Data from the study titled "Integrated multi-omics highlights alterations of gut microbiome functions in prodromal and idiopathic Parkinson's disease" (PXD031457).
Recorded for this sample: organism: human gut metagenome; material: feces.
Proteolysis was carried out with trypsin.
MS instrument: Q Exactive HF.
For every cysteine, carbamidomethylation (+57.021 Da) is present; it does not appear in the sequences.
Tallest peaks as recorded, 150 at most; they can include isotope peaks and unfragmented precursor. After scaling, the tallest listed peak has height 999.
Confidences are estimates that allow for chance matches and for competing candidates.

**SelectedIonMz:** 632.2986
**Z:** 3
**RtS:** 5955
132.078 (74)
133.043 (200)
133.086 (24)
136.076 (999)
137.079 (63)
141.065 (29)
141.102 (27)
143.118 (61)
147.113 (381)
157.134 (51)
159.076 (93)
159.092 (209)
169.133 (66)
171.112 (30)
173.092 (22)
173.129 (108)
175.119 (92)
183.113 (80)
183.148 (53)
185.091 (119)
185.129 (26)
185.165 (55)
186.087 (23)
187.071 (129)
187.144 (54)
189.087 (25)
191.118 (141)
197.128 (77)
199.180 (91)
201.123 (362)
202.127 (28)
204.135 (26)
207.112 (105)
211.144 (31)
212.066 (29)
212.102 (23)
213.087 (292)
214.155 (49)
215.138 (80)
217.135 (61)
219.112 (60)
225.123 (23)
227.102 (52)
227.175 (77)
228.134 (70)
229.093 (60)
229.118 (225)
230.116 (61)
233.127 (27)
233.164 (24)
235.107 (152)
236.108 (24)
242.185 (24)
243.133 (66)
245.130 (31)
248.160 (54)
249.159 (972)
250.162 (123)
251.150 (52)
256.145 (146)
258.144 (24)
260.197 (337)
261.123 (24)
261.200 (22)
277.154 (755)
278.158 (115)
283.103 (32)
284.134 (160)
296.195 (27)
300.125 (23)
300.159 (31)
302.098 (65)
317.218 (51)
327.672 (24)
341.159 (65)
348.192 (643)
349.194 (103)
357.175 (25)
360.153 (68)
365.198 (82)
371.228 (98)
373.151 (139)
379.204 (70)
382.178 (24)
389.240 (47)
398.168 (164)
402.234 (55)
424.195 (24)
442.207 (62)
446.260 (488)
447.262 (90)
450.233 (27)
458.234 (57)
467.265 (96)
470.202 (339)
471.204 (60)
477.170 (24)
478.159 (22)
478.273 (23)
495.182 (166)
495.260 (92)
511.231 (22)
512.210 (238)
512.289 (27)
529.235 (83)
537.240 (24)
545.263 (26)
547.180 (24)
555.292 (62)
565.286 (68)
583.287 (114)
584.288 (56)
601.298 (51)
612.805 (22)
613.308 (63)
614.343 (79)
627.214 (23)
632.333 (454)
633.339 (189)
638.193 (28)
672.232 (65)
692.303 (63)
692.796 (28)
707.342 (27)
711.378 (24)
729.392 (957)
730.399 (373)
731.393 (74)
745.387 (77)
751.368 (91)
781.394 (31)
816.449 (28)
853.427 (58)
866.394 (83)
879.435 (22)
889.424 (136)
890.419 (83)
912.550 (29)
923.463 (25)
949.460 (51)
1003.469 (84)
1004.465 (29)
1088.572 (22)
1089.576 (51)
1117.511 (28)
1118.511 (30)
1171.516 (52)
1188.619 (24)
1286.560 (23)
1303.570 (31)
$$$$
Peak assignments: 133.043 = imm(C(cam)), 136.076 = imm(Y), 137.079 = imm(Y) 13C, 147.113 = y1, 159.076 = internal-DA-CO, 159.092 = imm(W), 185.091 = internal-PD-CO, 186.087 = internal-AN, 187.071 = internal-DA, 191.118 = internal-AF-CO, 207.112 = internal-YA-CO, 213.087 = internal-PD, 215.138 = internal-EL-CO, 217.135 = internal-FP-CO, 219.112 = internal-AF, 225.123 = internal-EL-H2O, 229.093 = internal-NN, 235.107 = internal-YA, 236.108 = internal-YA 13C, 242.185 = y2-H2O, 243.133 = internal-EL, 245.130 = internal-FP, 249.159 = a2, 250.162 = a2 13C, 260.197 = y2, 261.200 = y2 13C, 277.154 = b2, 278.158 = b2 13C, 341.159 = internal-PWG, 348.192 = b3, 349.194 = b3 13C, 360.153 = internal-FPD, 365.198 = y6++, 371.228 = y3-H2O, 373.151 = internal-WGE, 382.178 = internal-YAF, 389.240 = y3, 398.168 = internal-PDAN, 446.260 = y4, 447.262 = y4 13C, 467.265 = a4, 470.202 = internal-PWGE, 471.204 = internal-PWGE 13C, 495.260 = b4, 512.210 = internal-PDANN, 583.287 = internal-PWGEL, 584.288 = internal-PWGEL 13C, 692.303 = y12-NH3++, 707.342 = b6, 711.378 = y6-H2O, 729.392 = y6, 730.399 = y6 13C, 889.424 = y7, 890.419 = y7 13C, 1003.469 = y8, 1004.465 = y8 13C, 1117.511 = y9, 1118.511 = y9 13C, 1171.516 = y10-NH3, 1303.570 = y11
Leading candidate: IYAFPDANNCPWGELK (0.99)
Chemical formula: C87H123N21O25S; Matched intensity: 66%; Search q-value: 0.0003